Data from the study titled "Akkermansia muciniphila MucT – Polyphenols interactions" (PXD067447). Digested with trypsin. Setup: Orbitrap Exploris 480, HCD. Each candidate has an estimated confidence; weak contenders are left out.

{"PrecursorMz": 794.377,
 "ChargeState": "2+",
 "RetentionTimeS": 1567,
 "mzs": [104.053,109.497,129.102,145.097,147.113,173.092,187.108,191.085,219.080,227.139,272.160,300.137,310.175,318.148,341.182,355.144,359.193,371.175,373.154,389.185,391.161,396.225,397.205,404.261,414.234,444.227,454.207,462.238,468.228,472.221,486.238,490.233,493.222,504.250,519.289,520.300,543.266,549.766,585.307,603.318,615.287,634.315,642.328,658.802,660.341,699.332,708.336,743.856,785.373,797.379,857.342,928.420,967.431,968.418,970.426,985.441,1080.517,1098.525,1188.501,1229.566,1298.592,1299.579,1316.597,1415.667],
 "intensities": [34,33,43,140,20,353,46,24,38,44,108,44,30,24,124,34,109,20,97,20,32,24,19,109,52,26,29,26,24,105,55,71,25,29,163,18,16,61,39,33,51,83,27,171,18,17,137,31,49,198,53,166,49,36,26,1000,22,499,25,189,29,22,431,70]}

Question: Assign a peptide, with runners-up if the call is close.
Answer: TAVSMLGMYDDRTK 0.99

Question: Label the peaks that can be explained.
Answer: 985.441 y8 | 1098.525 y9 | 1316.597 y11 | 173.092 b2 | 797.379 y6 | 1229.566 y10 | 658.802 y11^2 | 928.420 y7 | 519.289 y4 | 145.097 a2 | 708.336 y12^2 | 341.182 b4-H2O | 359.193 b4 | 404.261 y3 | 272.160 b3 | 472.221 b5-H2O | 634.315 y5 | 490.233 b5 | 1415.667 y12 | 549.766 y9^2 | 615.287 y10^2 | 785.373 prec-H2O^2 | 967.431 y8-H2O | 187.108 internal-VS | 300.137 internal-VSM-H2O | 129.102 y1-H2O | 585.307 b6-H2O | 219.080 internal-SM | 968.418 y8-NH3 | 104.053 imm. M | 603.318 b6 | 743.856 y13^2 | 1298.592 y11-H2O | 642.328 b7-H2O | 462.238 a5 | 493.222 y8^2 | 191.085 internal-SM-CO | 318.148 internal-VSM | 1080.517 y9-H2O | 1299.579 y11-NH3 | 389.185 internal-AVSM | 147.113 y1 | 660.341 b7 | 699.332 y12-H2O^2

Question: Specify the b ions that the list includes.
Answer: b2, b3, b4, b5, b6 and b7.

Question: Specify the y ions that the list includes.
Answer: y1, y3, y4, y5, y6, y7, y8, y9, y10, y11, y12 and y13.

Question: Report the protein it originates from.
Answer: Citrate synthase (Amuc_1572, B2ULK6), residues 106 to 119.

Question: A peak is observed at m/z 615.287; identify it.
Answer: m/z 615.287 is identified as y10^2, representing the last 10 residues (MLGMYDDRTK), charge 2+.